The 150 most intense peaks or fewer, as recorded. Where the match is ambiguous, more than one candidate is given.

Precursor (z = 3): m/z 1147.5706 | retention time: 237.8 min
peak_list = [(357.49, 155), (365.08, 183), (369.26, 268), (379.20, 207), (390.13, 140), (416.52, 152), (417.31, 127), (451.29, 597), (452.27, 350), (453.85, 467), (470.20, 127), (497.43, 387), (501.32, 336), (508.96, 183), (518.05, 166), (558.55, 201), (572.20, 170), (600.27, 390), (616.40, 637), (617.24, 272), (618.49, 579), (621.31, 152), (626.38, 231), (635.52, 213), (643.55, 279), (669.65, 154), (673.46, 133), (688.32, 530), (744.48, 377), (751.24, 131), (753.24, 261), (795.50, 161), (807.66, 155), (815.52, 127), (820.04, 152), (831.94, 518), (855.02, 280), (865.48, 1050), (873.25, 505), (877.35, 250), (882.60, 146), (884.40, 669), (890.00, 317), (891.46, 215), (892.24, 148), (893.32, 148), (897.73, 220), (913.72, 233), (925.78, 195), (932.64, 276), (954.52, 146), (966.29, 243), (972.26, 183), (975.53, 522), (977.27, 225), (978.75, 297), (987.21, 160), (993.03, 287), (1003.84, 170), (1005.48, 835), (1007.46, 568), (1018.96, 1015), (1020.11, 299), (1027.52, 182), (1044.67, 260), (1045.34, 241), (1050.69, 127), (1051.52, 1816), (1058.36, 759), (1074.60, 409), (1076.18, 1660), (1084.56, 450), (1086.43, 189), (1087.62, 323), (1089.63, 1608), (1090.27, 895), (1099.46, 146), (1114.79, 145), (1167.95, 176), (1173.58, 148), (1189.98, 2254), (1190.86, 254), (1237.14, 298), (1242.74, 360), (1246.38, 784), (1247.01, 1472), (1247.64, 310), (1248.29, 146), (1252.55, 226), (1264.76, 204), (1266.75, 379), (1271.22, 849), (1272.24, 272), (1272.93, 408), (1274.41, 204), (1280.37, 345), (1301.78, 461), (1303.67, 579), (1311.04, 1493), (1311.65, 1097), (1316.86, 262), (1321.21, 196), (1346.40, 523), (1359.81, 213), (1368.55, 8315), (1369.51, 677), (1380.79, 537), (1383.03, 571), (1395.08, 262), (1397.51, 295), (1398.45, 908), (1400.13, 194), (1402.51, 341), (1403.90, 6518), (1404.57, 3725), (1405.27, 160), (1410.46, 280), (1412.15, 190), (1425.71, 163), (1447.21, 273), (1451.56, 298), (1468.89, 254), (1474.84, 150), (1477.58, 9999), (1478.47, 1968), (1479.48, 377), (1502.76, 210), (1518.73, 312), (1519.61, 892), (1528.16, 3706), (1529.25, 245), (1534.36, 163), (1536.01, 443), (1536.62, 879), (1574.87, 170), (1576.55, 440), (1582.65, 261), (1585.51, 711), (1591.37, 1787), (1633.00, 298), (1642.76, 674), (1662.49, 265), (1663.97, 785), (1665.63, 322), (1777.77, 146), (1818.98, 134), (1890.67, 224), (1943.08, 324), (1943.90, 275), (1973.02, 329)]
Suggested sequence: GVDNTFADELVELSTALEHQ[+0.9840]EYITFLEDLK
Probability: 30%
Peak labels:
865.48,y7+
1536.62,y12+
1665.63,y13+
1076.18,y18++
1189.98,y20++
1247.01,y21++
1311.04,y22++
1368.55,y23++
1404.57,y24++
1477.58,y25++
1528.16,y26++
1642.76,y28++
1591.37,b28++
600.27,y5-NH3+
1252.55,y10-H2O+
1518.73,y12-H2O+
1089.63,y28-H2O+++
1051.52,y27-H2O+++ or y27-NH3+++

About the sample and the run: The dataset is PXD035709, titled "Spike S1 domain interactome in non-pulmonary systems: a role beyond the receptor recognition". The sample derives from Homo sapiens. The peptides come from proteins digested with trypsin. Instrument used: LTQ. Fragmentation used: CID. Fragment masses are of low resolution, good to about 0.5 m/z.